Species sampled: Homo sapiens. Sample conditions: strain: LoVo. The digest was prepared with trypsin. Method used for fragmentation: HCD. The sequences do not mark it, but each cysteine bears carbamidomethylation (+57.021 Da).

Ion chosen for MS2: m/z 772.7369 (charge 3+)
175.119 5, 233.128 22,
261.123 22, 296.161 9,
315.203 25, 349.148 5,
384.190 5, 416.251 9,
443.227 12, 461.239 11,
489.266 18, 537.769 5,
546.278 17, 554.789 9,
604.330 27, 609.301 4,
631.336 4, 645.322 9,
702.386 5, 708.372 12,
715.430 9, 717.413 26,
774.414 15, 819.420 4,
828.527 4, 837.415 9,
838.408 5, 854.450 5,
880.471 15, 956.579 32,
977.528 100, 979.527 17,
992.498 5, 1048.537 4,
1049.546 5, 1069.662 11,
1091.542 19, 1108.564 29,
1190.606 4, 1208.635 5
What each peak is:
315.20 y3
416.25 y4
604.33 y6
717.41 y7
880.47 y8
977.53 y9
489.27 y9^2
1108.56 y10
554.79 y10^2
1208.64 b11
774.41 y14-18^2
1091.54 b10-18
546.28 b10-18^2
1190.61 b11-18
992.50 b18-18^2
233.13 internal PY-28
261.12 internal PY
349.15 internal GFGS
461.24 internal PYIS
Possible identities:
1. (+43.01)-IGFGSFVEKTVMPYISTTPAK, 0.50
2. IGFGSFVEK(+43.01)TVMPYISTTPAK, 0.40
Protein: Integrin beta-1 (ITGB1, P05556) | Location: 182-202 | Species: Homo sapiens | Measured neutral mass: 2315.189 Da